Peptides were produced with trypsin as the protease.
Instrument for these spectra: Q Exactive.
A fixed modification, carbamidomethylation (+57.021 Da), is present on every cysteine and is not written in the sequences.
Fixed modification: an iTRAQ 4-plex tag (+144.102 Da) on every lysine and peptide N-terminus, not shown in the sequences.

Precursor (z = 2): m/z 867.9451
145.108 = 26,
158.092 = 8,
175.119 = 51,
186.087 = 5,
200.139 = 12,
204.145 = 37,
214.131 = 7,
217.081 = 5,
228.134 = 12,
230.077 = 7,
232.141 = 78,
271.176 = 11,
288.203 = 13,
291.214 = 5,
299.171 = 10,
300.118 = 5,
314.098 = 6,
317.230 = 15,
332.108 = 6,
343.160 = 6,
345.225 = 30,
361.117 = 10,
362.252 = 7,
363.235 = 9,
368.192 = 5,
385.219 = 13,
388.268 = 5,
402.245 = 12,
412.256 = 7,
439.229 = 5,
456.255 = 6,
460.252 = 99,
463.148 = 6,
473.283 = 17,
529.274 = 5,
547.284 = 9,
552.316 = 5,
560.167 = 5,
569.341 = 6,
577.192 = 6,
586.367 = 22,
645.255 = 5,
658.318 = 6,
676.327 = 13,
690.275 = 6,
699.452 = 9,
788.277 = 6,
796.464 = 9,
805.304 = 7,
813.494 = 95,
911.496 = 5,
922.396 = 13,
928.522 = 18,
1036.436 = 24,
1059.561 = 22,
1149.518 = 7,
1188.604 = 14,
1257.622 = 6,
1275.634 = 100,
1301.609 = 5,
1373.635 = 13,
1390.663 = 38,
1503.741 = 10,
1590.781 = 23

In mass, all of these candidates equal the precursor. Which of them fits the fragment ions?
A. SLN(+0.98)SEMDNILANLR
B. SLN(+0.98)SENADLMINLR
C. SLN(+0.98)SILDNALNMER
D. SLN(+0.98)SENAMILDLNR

A; SLN(+0.98)SEMDNILANLR. A count of matched b and y ions gives 21 for A, 13 for B, 9 for C and 12 for D.

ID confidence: 99%
Labelled peaks:
- 145.108: intact tag
- 158.092: y1-NH3
- 175.119: y1
- 186.087: internal-AN
- 200.139: internal-NI-CO
- 204.145: a1
- 217.081: internal-SE
- 228.134: internal-NI
- 230.077: internal-DN
- 232.141: b1
- 271.176: y2-NH3
- 288.203: y2
- 299.171: internal-LAN
- 314.098: internal-N(+0.98)SE-H2O
- 317.230: a2
- 332.108: internal-N(+0.98)SE
- 343.160: internal-DNI
- 345.225: b2
- 361.117: internal-MDN
- 385.219: y3-NH3
- 402.245: y3
- 412.256: internal-NILA
- 456.255: y4-NH3
- 460.252: b3
- 463.148: internal-N(+0.98)SEM
- 473.283: y4
- 529.274: b4-H2O
- 547.284: b4
- 569.341: y5-NH3
- 586.367: y5
- 658.318: b5-H2O
- 676.327: b5
- 699.452: y6
- 796.464: y7-NH3
- 813.494: y7
- 911.496: y8-NH3
- 922.396: b7
- 928.522: y8
- 1036.436: b8
- 1059.561: y9
- 1149.518: b9
- 1188.604: y10
- 1257.622: y11-H2O
- 1275.634: y11
- 1373.635: y12-NH3
- 1390.663: y12
- 1503.741: y13